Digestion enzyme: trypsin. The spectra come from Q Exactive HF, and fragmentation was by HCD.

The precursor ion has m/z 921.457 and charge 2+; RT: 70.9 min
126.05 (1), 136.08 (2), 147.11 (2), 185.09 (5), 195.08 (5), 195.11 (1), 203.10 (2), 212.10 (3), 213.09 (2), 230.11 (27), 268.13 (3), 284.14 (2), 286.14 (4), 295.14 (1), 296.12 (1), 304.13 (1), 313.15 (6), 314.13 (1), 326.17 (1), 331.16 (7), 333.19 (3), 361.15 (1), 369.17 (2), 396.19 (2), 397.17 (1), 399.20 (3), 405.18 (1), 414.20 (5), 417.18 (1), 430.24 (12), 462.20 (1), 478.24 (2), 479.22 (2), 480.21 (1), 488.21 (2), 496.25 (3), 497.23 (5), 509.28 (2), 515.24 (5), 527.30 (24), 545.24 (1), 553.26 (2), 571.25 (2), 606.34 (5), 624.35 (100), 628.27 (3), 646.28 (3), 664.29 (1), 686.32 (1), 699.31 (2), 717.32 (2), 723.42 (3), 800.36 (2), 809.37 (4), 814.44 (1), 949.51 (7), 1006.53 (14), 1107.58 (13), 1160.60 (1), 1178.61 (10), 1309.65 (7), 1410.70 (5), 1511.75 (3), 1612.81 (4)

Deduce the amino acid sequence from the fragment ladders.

Precursor record: m/z 921.457 | charge 2+ | neutral mass 1840.899 Da.

y-ion ladder, read starting at the C-terminus, from H2O plus a proton (19.018):
y1 147.11: +128.09 = K
y2 333.19: +186.08 = W
y3 430.24: +97.05 = P
y4 527.30: +97.06 = P
y5 624.35: +97.05 = P
y6 723.42: +99.07 = V
y8 949.51: +226.09 = possibly E + P (order not shown)
y9 1006.53: +57.02 = G
y10 1107.58: +101.05 = T
y11 1178.61: +71.03 = A
y12 1309.65: +131.04 = M
y13 1410.70: +101.05 = T
y14 1511.75: +101.05 = T
y15 1612.81: +101.06 = T
From the final y ion to the full peptide (MH+): 229.10 = possibly Q + T (order not shown)

We read the b series from the N-terminus, starting from a proton (1.007):
b2 230.11: +229.10 = possibly Q + T (order not shown)
b3 331.16: +101.05 = T
b(n) 664.29: +333.13 = possibly F + W, or M(+15.99) + W (order not shown)

Sequence with mass gaps: <gap 229.10>TTTMATG<gap 226.09>VPPPWK.

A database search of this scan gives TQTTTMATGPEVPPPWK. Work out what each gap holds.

The gap of 229.10 is TQ, calculated 229.106.
The gap of 226.09 is PE, calculated 226.095.
The whole peptide comes to 1840.903 Da, against 1840.899 measured.

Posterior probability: 99%
Matched peaks: 147.11 -> y1+; 333.19 -> y2+; 430.24 -> y3+; 527.30 -> y4+; 624.35 -> y5+; 723.42 -> y6+; 949.51 -> y8+; 1006.53 -> y9+; 1107.58 -> y10+; 1178.61 -> y11+; 1309.65 -> y12+; 1410.70 -> y13+; 1511.75 -> y14+; 1612.81 -> y15+; 230.11 -> b2+; 331.16 -> b3+; 664.29 -> b6+; 509.28 -> y4-H2O+; 1160.60 -> y11-H2O+; 212.10 -> b2-H2O+; 213.09 -> b2-NH3+; 313.15 -> b3-H2O+; 314.13 -> b3-NH3+; 414.20 -> b4-H2O+; 515.24 -> b5-H2O+; 646.28 -> b6-H2O+; 717.32 -> b7-H2O+; 185.09 -> int(TT-H2O); 195.11 -> int(PP); 203.10 -> int(TT); 284.14 -> int(PW); 304.13 -> int(TMA); 326.17 -> int(PEV); 361.15 -> int(MATG); 405.18 -> int(TTMA); 478.24 -> int(PPPW)